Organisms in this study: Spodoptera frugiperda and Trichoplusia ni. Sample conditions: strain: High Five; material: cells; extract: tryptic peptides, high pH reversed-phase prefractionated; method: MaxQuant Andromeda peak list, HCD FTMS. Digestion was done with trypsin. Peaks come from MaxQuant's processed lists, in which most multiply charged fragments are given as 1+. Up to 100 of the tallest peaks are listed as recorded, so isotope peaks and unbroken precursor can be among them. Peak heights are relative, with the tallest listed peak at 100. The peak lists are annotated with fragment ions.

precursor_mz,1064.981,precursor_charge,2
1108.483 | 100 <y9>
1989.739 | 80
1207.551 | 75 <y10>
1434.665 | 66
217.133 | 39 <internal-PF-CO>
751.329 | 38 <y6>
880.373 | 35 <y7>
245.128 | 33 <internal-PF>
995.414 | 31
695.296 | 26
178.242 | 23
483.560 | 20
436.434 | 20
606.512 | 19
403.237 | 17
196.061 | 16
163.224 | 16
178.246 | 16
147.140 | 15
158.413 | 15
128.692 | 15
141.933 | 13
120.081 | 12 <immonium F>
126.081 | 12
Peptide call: GFDPFMNLVLDESVEEC[Carbamidomethyl]K
Conf.: good, 90%
Other contenders: nothing close
Theoretical neutral mass: 2127.9493 Da; Matched intensity: 44%; Backbone bonds with an ion: 4 of 17; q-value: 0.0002; From protein: Small nuclear ribonucleoprotein G (LOC118280594, A0A2H1X0T2); Location: 33-50; Order not shown by the fragments: G1-L8, L10-D11, S13-K18